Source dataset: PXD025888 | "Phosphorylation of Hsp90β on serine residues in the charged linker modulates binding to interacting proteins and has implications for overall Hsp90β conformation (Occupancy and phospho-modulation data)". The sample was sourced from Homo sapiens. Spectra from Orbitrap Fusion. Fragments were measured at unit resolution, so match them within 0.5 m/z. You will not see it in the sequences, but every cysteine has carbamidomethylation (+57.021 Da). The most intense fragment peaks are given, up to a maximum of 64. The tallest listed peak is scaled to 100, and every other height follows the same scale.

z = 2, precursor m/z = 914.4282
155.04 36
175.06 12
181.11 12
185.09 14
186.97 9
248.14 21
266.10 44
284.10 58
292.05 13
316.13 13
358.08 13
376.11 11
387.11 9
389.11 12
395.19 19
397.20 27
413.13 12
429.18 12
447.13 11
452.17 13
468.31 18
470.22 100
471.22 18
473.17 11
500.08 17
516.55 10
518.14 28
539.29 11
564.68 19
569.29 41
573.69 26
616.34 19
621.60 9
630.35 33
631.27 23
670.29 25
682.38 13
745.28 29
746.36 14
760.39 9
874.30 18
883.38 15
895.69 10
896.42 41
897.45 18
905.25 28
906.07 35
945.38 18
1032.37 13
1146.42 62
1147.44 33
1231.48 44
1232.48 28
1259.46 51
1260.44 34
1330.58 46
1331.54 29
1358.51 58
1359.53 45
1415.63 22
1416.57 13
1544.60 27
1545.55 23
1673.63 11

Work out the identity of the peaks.
155.04 y1 | 266.10 y2-H2O | 284.10 y2 | 292.05 b2 | 395.19 y3-H2O | 413.13 y3 | 452.17 y4-H2O | 470.22 y4 | 471.22 y4 13C | 473.17 b8^2 | 569.29 y5 | 573.69 b10^2 | 630.35 b5 or b11^2 | 682.38 y6 | 745.28 b6 | 746.36 b6 13C | 874.30 b7 | 883.38 y8 | 905.25 parent-H2O^2 | 945.38 b8 | 1032.37 b9 | 1146.42 b10 | 1147.44 b10 13C | 1259.46 b11 | 1260.44 b11 13C | 1358.51 b12 | 1359.53 b12 13C | 1415.63 b13 | 1416.57 b13 13C | 1544.60 b14 | 1545.55 b14 13C | 1673.63 b15

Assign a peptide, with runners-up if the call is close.
YQGR[Label:13C(6)15N(4)]DDEASNLVGEEK[Label:13C(6)15N(2)], probability 99%

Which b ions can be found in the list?
b2, b6, b7, b8, b9, b10, b11, b12, b13, b14 and b15.

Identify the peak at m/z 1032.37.
At m/z 1032.37 the ion is b9, which denotes the first 9 residues (YQGRDDEAS), charge 1+.

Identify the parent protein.
Rho GTPase-activating protein 18 (ARHGAP18, Q8N392), residues 201 to 216.

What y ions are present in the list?
y1, y2, y3, y4, y5, y6 and y8.